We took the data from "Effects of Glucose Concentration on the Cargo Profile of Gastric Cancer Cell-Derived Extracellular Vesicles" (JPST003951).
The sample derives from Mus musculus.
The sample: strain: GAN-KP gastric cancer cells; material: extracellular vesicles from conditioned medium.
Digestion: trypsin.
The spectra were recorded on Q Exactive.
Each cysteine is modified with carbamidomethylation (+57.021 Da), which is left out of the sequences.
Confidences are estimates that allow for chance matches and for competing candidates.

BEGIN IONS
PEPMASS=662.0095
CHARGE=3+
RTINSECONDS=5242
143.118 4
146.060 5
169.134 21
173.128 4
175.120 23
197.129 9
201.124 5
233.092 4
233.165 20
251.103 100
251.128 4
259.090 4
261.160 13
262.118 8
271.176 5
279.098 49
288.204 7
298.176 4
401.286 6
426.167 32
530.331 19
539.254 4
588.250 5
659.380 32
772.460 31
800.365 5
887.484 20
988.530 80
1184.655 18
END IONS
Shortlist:
  DYFLFNPVTDIEEIIR (0.99)
Error: +3.9 ppm
Intensity explained: 95%
Backbone bonds with an ion: 12 of 15
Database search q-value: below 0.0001
Protein match: Mitochondrial adenyl nucleotide antiporter SLC25A24 (Slc25a24, Q8BMD8)
Position in protein: 149-164
Species: Mus musculus
Order taken from the database: D1-Y2, F5-N6, P7-V8
Peaks accounted for: 175.120 y1+, 288.204 y2+, 401.286 y3+, 530.331 y4+, 659.380 y5+, 772.460 y6+, 887.484 y7+, 988.530 y8+, 1184.655 y10+, 279.098 b2+, 426.167 b3+, 539.254 b4+, 800.365 b6+, 271.176 y2-NH3+, 251.103 a2+, 169.134 internal PV-CO, 173.128 internal VT-CO, 197.129 internal PV, 201.124 internal VT, 233.165 internal FL-CO, 261.160 internal FL, 262.118 internal FN, 298.176 internal PVT